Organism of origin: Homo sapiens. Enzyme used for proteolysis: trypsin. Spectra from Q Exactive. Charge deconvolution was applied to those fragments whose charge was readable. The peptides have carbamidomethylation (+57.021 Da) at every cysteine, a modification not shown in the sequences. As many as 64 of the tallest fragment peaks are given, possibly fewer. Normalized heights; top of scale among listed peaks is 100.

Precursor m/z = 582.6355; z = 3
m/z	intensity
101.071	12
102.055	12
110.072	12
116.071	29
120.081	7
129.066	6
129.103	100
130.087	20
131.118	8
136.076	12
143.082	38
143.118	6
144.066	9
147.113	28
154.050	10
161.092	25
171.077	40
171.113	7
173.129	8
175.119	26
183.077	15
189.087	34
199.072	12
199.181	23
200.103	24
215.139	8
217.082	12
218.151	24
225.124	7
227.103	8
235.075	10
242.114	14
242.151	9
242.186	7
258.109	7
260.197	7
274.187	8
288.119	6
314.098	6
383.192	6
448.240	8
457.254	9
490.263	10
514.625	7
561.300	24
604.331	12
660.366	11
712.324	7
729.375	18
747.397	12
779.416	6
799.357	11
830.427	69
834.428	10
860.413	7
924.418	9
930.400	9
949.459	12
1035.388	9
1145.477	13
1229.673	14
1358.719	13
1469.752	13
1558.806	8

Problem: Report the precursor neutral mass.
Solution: (m/z − 1.00728) × 3 = 1744.885 Da.

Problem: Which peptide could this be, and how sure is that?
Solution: STAQEGTLKPEGVTEAK
How sure: 0.99

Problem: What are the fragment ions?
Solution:
101.071	immonium Q
102.055	immonium E
129.103	y1-H2O+
130.087	y1-NH3+
147.113	y1+
161.092	a2+
171.077	b2-H2O+
189.087	b2+
218.151	y2+
242.114	b3-H2O+
288.119	internal-EGT
383.192	internal-PEGV
448.240	y4+
604.331	y6+
779.416	y15++
830.427	y8+
1229.673	y12+
1358.719	y13+
1469.752	y14-NH3+

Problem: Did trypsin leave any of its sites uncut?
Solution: No missed cleavages.

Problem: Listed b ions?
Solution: b2.

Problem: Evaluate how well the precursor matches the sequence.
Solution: The m/z calculates to 582.6354, so the error is +0.2 ppm.

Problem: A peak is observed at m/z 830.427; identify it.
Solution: m/z 830.427 is due to y8+, that is, the last 8 residues (PEGVTEAK), charge 1+.